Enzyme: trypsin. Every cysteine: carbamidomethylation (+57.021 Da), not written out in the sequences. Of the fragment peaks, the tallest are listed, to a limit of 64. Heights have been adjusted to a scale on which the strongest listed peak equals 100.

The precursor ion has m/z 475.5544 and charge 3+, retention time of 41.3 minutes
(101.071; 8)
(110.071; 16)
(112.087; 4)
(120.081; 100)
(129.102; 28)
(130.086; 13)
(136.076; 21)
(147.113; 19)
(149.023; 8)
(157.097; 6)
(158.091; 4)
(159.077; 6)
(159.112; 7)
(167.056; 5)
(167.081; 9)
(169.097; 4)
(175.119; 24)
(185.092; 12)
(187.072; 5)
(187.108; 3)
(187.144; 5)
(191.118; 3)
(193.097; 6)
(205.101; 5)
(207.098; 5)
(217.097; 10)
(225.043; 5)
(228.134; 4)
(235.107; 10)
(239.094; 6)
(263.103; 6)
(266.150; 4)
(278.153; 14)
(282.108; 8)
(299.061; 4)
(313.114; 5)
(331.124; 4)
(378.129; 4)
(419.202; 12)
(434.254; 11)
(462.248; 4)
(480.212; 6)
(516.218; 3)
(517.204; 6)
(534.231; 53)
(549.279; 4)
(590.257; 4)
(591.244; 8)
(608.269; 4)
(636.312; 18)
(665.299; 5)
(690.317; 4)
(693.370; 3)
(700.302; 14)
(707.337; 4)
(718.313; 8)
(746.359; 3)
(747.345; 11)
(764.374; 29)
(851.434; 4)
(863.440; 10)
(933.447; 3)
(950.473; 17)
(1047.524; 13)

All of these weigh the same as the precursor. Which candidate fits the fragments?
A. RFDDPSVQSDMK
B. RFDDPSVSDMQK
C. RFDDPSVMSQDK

A, that is, RFDDPSVQSDMK. The b and y ion matches total 8 for A, 6 for B and 6 for C.

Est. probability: 0.99
What each peak is: 101.071 -> imm Q | 112.087 -> imm R-NH3 | 120.081 -> imm F | 129.102 -> y1-H2O | 130.086 -> y1-NH3 | 147.113 -> y1 | 157.097 -> internal PS-CO | 159.112 -> internal SV-CO | 167.081 -> internal PS-H2O | 169.097 -> internal SV-H2O | 185.092 -> internal PS | 187.108 -> internal SV | 228.134 -> internal VQ | 235.107 -> internal FD-CO | 263.103 -> internal FD | 278.153 -> y2 | 313.114 -> internal QSD-H2O | 331.124 -> internal QSD | 378.129 -> internal FDD | 419.202 -> b3 | 480.212 -> y4 | 516.218 -> b4-H2O | 517.204 -> b4-NH3 | 534.231 -> b4 | 590.257 -> y5-H2O | 591.244 -> y5-NH3 | 608.269 -> y5 | 690.317 -> y6-NH3 | 700.302 -> b6-H2O | 707.337 -> y6 | 718.313 -> b6